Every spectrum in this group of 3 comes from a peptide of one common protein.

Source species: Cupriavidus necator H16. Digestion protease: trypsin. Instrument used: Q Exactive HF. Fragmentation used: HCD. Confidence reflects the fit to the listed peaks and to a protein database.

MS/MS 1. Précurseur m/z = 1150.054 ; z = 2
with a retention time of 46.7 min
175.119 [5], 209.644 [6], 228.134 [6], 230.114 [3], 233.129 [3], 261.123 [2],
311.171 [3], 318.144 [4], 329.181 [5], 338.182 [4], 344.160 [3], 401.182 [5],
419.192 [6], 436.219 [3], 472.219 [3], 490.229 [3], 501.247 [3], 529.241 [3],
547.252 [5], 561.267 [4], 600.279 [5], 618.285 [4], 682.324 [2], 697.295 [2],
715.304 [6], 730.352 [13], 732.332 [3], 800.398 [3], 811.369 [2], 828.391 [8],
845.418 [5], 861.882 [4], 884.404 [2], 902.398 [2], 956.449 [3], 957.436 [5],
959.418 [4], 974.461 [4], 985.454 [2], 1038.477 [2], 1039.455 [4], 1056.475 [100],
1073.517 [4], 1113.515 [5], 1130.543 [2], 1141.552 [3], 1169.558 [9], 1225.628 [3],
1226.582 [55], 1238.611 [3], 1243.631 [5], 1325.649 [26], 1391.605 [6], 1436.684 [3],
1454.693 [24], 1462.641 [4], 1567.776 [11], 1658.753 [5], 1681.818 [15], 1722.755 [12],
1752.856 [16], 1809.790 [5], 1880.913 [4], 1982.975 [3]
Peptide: GPYTQANLEVGLPGGDTQYYR [99%]
Marked peaks:
175.119 [5] "y1", 209.644 [6] "?", 228.134 [6] "int. NL", 230.114 [3] "int. TQ", 233.129 [3] "int. PY-28", 261.123 [2] "int. PY",
311.171 [3] "?", 318.144 [4] "b3", 329.181 [5] "?", 338.182 [4] "y2", 344.160 [3] "?", 401.182 [5] "b4-18",
419.192 [6] "b4", 436.219 [3] "?", 472.219 [3] "?", 490.229 [3] "int. PYTQ", 501.247 [3] "y3", 529.241 [3] "b5-18",
547.252 [5] "b5", 561.267 [4] "int. PYTQA", 600.279 [5] "b6-18", 618.285 [4] "b6", 682.324 [2] "?", 697.295 [2] "?",
715.304 [6] "b7-17", 730.352 [13] "y5", 732.332 [3] "b7", 800.398 [3] "?", 811.369 [2] "?", 828.391 [8] "b8-17",
845.418 [5] "b8", 861.882 [4] "?", 884.404 [2] "?", 902.398 [2] "y7", 956.449 [3] "b9-18", 957.436 [5] "b9-17",
959.418 [4] "y8", 974.461 [4] "b9", 985.454 [2] "?", 1038.477 [2] "?", 1039.455 [4] "y9-17", 1056.475 [100] "y9",
1073.517 [4] "b10", 1113.515 [5] "b11-17", 1130.543 [2] "b11", 1141.552 [3] "?", 1169.558 [9] "y10", 1225.628 [3] "b12-18",
1226.582 [55] "y11", 1238.611 [3] "?", 1243.631 [5] "b12", 1325.649 [26] "y12", 1391.605 [6] "?", 1436.684 [3] "y13-18",
1454.693 [24] "y13", 1462.641 [4] "?", 1567.776 [11] "y14", 1658.753 [5] "?", 1681.818 [15] "y15", 1722.755 [12] "?",
1752.856 [16] "y16", 1809.790 [5] "?", 1880.913 [4] "y17", 1982.975 [3] "?"

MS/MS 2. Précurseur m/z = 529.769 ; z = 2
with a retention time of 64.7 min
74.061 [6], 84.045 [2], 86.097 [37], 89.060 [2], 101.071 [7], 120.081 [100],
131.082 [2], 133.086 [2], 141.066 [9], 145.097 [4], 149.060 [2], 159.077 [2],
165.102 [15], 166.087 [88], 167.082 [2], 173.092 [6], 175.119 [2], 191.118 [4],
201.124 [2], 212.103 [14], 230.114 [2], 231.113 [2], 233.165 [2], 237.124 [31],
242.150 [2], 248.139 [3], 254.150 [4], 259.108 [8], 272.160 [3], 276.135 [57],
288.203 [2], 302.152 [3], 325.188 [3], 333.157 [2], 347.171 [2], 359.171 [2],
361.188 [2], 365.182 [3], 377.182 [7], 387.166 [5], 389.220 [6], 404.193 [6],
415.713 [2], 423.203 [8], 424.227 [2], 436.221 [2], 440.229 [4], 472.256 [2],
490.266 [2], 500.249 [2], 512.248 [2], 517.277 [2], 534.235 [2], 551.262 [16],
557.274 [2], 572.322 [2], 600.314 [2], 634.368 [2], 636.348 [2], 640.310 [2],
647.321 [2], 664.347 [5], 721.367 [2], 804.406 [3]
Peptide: FQFQIGTAF [99%]
Marked peaks:
74.061 [6] "Imm-T", 84.045 [2] "Imm-Q-17", 86.097 [37] "Imm-L/I", 89.060 [2] "?", 101.071 [7] "Imm-Q", 120.081 [100] "Imm-F",
131.082 [2] "int. GT-28", 133.086 [2] "?", 141.066 [9] "int. GT-18", 145.097 [4] "int. TA-28", 149.060 [2] "?", 159.077 [2] "int. GT",
165.102 [15] "?", 166.087 [88] "y1", 167.082 [2] "?", 173.092 [6] "int. TA", 175.119 [2] "?", 191.118 [4] "?",
201.124 [2] "?", 212.103 [14] "int. GTA-18", 230.114 [2] "int. GTA", 231.113 [2] "?", 233.165 [2] "?", 237.124 [31] "y2",
242.150 [2] "int. QI", 248.139 [3] "a2", 254.150 [4] "int. IGT-18", 259.108 [8] "b2-17", 272.160 [3] "int. IGT", 276.135 [57] "b2",
288.203 [2] "?", 302.152 [3] "?", 325.188 [3] "?", 333.157 [2] "?", 347.171 [2] "?", 359.171 [2] "?",
361.188 [2] "?", 365.182 [3] "?", 377.182 [7] "y4-18", 387.166 [5] "?", 389.220 [6] "int. FQI", 404.193 [6] "int. QFQ",
415.713 [2] "?", 423.203 [8] "b3", 424.227 [2] "?", 436.221 [2] "?", 440.229 [4] "?", 472.256 [2] "?",
490.266 [2] "y5-18", 500.249 [2] "?", 512.248 [2] "?", 517.277 [2] "int. QFQI", 534.235 [2] "b4-17", 551.262 [16] "b4",
557.274 [2] "?", 572.322 [2] "?", 600.314 [2] "?", 634.368 [2] "?", 636.348 [2] "a5", 640.310 [2] "?",
647.321 [2] "b5-17", 664.347 [5] "b5", 721.367 [2] "b6", 804.406 [3] "b7-18"

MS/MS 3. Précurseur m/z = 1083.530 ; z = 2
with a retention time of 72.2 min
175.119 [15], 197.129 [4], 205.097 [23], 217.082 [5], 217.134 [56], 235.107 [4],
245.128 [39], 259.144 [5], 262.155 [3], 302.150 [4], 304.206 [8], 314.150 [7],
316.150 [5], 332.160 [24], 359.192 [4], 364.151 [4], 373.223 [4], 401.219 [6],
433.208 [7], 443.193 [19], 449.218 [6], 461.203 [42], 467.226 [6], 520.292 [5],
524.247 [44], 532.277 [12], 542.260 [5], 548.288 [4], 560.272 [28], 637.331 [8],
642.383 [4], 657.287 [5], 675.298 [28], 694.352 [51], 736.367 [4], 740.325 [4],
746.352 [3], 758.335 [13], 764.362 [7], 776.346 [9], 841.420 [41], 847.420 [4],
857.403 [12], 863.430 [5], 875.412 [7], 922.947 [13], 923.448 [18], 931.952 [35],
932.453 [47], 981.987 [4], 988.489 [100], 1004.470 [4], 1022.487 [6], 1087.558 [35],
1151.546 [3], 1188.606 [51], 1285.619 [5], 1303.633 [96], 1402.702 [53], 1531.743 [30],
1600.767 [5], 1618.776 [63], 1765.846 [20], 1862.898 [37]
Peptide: FGVPFSEVDTVFFGIGYER [99%]
Marked peaks:
175.119 [15] "y1", 197.129 [4] "int. VP", 205.097 [23] "b2", 217.082 [5] "int. SE", 217.134 [56] "int. PF-28", 235.107 [4] "int. FS",
245.128 [39] "int. PF", 259.144 [5] "?", 262.155 [3] "?", 302.150 [4] "?", 304.206 [8] "?", 314.150 [7] "int. PFS-18",
316.150 [5] "int. SEV", 332.160 [24] "int. PFS", 359.192 [4] "?", 364.151 [4] "int. FSE", 373.223 [4] "a4", 401.219 [6] "b4",
433.208 [7] "?", 443.193 [19] "?", 449.218 [6] "y3-18", 461.203 [42] "int. PFSE", 467.226 [6] "y3", 520.292 [5] "a5",
524.247 [44] "y4", 532.277 [12] "?", 542.260 [5] "?", 548.288 [4] "b5", 560.272 [28] "int. PFSEV", 637.331 [8] "y5",
642.383 [4] "?", 657.287 [5] "?", 675.298 [28] "int. PFSEVD", 694.352 [51] "y6", 736.367 [4] "a7", 740.325 [4] "?",
746.352 [3] "b7-18", 758.335 [13] "?", 764.362 [7] "b7", 776.346 [9] "?", 841.420 [41] "y7", 847.420 [4] "?",
857.403 [12] "?", 863.430 [5] "b8", 875.412 [7] "?", 922.947 [13] "y16-18^2", 923.448 [18] "y16-18^2+i", 931.952 [35] "y16^2",
932.453 [47] "y16^2+i", 981.987 [4] "?", 988.489 [100] "y8", 1004.470 [4] "?", 1022.487 [6] "?", 1087.558 [35] "y9",
1151.546 [3] "?", 1188.606 [51] "y10", 1285.619 [5] "y11-18", 1303.633 [96] "y11", 1402.702 [53] "y12", 1531.743 [30] "y13",
1600.767 [5] "y14-18", 1618.776 [63] "y14", 1765.846 [20] "y15", 1862.898 [37] "b17"

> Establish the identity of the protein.
Outer membrane protein assembly factor BamA (bamA, Q0KA24).

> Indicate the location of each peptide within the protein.
FGVPFSEVDTVFFGIGYER (554-572), GPYTQANLEVGLPGGDTQYYR (623-643), FQFQIGTAF (793-801).

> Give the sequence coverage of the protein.
The coverage comes to 49 of 801 residues, or 6%.